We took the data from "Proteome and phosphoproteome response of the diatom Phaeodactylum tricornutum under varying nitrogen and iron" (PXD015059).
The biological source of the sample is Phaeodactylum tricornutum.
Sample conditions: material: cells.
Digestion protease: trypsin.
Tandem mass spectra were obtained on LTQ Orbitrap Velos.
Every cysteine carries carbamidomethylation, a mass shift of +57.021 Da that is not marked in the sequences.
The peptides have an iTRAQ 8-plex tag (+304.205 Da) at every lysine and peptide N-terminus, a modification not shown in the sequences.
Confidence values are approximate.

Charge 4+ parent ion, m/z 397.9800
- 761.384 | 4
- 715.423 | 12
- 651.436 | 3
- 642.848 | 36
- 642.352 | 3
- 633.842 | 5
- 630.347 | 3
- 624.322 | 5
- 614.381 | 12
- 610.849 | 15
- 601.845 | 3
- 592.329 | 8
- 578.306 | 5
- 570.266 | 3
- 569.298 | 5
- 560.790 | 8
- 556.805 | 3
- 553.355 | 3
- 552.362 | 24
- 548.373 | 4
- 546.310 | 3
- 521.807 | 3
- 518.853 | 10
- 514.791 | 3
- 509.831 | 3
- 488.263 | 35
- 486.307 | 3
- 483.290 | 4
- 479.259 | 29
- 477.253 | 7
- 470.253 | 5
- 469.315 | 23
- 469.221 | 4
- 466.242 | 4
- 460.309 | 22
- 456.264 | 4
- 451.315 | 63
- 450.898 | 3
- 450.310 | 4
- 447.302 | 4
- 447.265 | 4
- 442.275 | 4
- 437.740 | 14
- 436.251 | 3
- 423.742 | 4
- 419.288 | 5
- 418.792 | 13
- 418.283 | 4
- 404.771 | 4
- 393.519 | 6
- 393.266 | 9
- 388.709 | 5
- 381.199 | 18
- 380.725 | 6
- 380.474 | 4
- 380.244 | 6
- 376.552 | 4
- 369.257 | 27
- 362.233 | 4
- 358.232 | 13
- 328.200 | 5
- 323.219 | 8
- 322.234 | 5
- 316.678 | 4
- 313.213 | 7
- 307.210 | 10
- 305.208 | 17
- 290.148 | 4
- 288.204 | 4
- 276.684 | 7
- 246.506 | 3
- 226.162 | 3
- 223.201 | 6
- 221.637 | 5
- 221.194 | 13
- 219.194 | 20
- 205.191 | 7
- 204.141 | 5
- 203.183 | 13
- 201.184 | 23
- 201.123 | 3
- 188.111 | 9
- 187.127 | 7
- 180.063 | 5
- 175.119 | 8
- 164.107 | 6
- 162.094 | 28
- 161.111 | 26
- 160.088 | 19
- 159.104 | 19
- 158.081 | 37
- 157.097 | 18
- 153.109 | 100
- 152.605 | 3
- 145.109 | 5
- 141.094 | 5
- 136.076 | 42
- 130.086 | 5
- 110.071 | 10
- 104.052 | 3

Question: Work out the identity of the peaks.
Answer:
451.32 → y1
226.16 → y1²⁺
614.38 → y2
715.42 → y3
483.29 → y5²⁺
556.81 → y6²⁺
592.33 → y7²⁺
624.32 → b3
761.38 → b4
381.20 → b4²⁺
437.74 → b5²⁺
488.26 → b6²⁺
479.26 → b6-H2O²⁺
560.79 → b7-H2O²⁺
469.22 → int AM[Oxidation]HI
104.05 → immonium M
110.07 → immonium H
136.08 → immonium Y

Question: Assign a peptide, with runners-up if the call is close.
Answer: TAM[Oxidation]HITYK (high, 99%)

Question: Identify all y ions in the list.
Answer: y1, y2, y3, y5, y6 and y7.

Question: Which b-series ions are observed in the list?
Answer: b3, b4, b5 and b6.

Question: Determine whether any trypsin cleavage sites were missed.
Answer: Count: 0.

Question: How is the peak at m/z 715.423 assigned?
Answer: The peak at m/z 715.423 comes from y3, that is, the last 3 residues (TYK), charge 1+.